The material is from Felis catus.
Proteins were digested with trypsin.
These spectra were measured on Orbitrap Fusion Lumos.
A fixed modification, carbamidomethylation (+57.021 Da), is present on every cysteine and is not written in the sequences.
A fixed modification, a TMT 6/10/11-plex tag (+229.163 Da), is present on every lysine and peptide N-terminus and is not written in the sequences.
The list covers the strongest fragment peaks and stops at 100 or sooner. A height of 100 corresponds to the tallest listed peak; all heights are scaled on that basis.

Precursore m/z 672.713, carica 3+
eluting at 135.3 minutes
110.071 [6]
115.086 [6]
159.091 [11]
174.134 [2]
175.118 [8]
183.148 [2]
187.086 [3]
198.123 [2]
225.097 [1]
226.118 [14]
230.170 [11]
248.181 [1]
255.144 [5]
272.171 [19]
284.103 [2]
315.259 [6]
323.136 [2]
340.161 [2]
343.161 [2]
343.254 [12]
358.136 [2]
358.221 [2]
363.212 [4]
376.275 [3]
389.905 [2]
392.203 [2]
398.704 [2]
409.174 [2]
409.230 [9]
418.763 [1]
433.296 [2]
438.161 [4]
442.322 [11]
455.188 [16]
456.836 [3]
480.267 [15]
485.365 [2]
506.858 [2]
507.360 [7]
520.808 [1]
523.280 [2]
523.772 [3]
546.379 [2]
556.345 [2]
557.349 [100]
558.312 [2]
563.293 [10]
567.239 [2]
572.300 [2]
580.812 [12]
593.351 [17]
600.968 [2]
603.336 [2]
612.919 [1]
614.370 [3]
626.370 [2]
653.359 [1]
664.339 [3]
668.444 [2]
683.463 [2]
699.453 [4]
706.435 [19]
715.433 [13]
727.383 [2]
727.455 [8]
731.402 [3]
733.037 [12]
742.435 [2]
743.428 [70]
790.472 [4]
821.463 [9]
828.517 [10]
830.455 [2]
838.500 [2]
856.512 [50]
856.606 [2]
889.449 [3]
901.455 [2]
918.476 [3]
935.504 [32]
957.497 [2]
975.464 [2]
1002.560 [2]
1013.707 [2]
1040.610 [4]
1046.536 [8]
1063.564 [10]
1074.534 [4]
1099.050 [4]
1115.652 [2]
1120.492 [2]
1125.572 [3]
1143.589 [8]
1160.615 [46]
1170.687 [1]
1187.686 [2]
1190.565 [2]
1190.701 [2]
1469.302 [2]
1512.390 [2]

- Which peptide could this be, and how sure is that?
  IVDWLPQNDLLAHPR, probability 0.99

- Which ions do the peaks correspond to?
    110.07 immonium H
  159.09 immonium W
  175.12 y1
  198.12 internal PQ-CO
  226.12 internal PQ
  230.17 cleaved tag
  255.14 y2-NH3
  272.17 y2
  315.26 a1
  340.16 internal PQN
  343.16 internal NDL
  343.25 b1
  358.14 internal QND
  392.20 y3-NH3
  409.23 y3
  442.32 b2
  455.19 internal PQND
  480.27 y4
  523.28 y9-H2O++
  523.77 y9-NH3++
  557.35 b3
  572.30 y10-NH3++
  580.81 y10++
  593.35 y5
  706.44 y6
  715.43 a4
  743.43 b4
  821.46 y7
  828.52 a5
  838.50 b5-H2O
  856.51 b5
  918.48 y8-NH3
  935.50 y8
  1046.54 y9-NH3
  1063.56 y9
  1143.59 y10-NH3
  1160.62 y10

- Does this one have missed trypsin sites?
  None were missed.